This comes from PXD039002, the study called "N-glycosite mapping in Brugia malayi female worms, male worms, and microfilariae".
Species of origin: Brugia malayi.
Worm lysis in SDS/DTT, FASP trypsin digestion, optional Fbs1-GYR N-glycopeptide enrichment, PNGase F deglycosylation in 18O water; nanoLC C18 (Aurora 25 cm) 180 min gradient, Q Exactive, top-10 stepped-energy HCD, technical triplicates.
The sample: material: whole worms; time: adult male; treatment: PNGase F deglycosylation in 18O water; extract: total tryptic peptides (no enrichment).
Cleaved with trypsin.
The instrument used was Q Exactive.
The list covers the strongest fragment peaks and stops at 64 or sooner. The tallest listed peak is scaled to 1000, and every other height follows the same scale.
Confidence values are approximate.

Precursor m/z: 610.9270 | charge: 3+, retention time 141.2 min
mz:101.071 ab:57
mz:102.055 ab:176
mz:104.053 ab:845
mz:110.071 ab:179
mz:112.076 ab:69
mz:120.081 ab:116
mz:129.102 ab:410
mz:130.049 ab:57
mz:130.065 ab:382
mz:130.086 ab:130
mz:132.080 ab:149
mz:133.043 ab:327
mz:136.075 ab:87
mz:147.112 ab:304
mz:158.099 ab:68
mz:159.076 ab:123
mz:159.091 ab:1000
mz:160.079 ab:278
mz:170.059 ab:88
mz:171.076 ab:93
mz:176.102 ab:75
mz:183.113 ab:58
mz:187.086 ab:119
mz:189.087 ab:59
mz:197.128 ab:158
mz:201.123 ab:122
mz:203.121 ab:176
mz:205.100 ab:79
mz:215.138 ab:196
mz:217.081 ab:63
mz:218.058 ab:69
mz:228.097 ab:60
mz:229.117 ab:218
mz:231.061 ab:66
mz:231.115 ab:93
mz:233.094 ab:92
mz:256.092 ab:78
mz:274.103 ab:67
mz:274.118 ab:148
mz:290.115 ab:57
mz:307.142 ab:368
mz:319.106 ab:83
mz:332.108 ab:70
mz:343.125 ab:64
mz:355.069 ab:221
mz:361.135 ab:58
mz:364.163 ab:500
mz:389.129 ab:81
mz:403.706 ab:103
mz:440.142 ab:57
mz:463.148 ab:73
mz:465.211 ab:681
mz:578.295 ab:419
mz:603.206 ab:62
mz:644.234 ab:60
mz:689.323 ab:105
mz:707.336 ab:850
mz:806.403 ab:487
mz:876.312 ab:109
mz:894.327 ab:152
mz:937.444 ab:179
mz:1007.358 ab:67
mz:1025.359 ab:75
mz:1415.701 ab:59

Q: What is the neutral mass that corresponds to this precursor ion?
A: With 1.00728 as the proton mass, (m/z − 1.00728) × 3 = 1829.759 Da.

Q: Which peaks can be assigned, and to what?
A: y1 +K = 147.112; y2 +C[+57.0215] = 307.142; y3 +G = 364.163; y4 +T = 465.211; y5 +I = 578.295; y6 +E = 707.336; y7 +V = 806.403; y7^2 = 403.706; y8 +M = 937.444; b2 +MT = 233.094; b4 +DD = 463.148; b8 = 894.327; b9 +M = 1025.359; y1-H2O = 129.102; y1-NH3 = 130.086; y2-NH3 = 290.115; y6-H2O = 689.323; b6-H2O = 603.206; b8-H2O = 876.312; b9-H2O = 1007.358; a2 = 205.100; int GT = 159.076; int TS-H2O = 171.076; int TS = 189.087; int IT-H2O = 197.128; int VE-CO = 201.123; int MV-CO = 203.121; int IT = 215.138; int TD = 217.081; int GC[+57.0215] = 218.058; int VE = 229.117; int DD = 231.061; int MV = 231.115; int DGT-H2O = 256.092; int DGT = 274.103; int SW = 274.118; int TGC[+57.0215] = 319.106; int TDD = 332.108; int DGTS = 361.135; int TDDG = 389.129; E immonium = 102.055; M immonium = 104.053; C(cam) immonium = 133.043; W immonium = 159.091

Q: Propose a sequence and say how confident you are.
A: MTDDGTSWMVEITGC[+57.0215]K (confidence 99%)